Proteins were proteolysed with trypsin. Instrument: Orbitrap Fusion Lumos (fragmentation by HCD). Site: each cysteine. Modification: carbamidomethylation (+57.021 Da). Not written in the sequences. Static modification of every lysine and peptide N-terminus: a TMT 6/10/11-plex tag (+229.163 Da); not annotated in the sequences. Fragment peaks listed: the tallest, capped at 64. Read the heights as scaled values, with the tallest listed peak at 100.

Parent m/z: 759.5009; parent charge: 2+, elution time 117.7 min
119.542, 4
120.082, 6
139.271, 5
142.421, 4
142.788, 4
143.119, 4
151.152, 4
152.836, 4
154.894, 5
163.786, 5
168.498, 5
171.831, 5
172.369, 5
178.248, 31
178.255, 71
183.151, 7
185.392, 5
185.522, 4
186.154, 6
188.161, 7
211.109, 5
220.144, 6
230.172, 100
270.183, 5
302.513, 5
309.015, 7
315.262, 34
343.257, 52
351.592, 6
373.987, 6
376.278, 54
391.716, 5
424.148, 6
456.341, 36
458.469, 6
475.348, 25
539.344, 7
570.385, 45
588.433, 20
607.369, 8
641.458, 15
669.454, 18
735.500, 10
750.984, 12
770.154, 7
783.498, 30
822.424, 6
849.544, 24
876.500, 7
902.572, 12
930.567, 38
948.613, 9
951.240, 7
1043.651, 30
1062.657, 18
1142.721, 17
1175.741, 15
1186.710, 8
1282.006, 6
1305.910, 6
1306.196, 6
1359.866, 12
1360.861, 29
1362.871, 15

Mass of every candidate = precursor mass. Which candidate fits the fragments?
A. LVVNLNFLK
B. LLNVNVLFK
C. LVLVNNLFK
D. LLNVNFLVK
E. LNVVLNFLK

D fits best. The b and y ion matches total 4 for A, 12 for B, 4 for C, 16 for D and 4 for E.

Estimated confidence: 99%
Identified fragments:
imm. F 120.082
tag ion 230.172
a1 315.262
b1 343.257
y1 376.278
b2 456.341
y2 475.348
b3 570.385
y3 588.433
a4 641.458
b4 669.454
y4 735.500
parent-17^2 750.984
b5 783.498
y5 849.544
a6 902.572
b6 930.567
y6 948.613
b7 1043.651
y7 1062.657
b8 1142.721
y8 1175.741